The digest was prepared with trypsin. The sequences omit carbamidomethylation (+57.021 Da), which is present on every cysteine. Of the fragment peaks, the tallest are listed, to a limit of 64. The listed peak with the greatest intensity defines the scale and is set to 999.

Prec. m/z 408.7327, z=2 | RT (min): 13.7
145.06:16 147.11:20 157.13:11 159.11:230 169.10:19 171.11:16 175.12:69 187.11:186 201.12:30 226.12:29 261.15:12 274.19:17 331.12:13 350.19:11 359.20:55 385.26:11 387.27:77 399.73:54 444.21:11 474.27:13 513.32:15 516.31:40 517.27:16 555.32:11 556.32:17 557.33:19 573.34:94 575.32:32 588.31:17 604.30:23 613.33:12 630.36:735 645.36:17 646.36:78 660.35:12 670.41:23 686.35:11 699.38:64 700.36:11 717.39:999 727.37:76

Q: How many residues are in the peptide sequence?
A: Its length is 8 residues.

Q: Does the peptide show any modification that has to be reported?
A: No, none to report.

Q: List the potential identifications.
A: VSGGEIVR (confidence 99%)

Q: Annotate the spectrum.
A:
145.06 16 int. SG
147.11 20 unassigned
157.13 11 unassigned
159.11 230 a2
169.10 19 b2-H2O
171.11 16 unassigned
175.12 69 y1
187.11 186 b2
201.12 30 unassigned
226.12 29 b3-H2O
261.15 12 unassigned
274.19 17 y2
331.12 13 int. SGGE
350.19 11 y7-H2O²⁺
359.20 55 y7²⁺
385.26 11 unassigned
387.27 77 y3
399.73 54 precursor-H2O²⁺
444.21 11 unassigned
474.27 13 unassigned
513.32 15 unassigned
516.31 40 y4
517.27 16 unassigned
555.32 11 y5-H2O
556.32 17 unassigned
557.33 19 unassigned
573.34 94 y5
575.32 32 unassigned
588.31 17 unassigned
604.30 23 unassigned
613.33 12 y6-NH3
630.36 735 y6
645.36 17 unassigned
646.36 78 unassigned
660.35 12 unassigned
670.41 23 unassigned
686.35 11 unassigned
699.38 64 y7-H2O
700.36 11 y7-NH3
717.39 999 y7
727.37 76 unassigned

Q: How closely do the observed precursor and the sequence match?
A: theoretical_mz=408.7323; error=+0.9 ppm.

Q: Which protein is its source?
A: L-lactate dehydrogenase (LDH1, A0A125YWC9), residues 229 to 236.

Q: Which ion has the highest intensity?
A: At m/z 717.39 the ion is y7, which denotes the last 7 residues (SGGEIVR), charge 1+.

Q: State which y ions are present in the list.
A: y1, y2, y3, y4, y5, y6 and y7.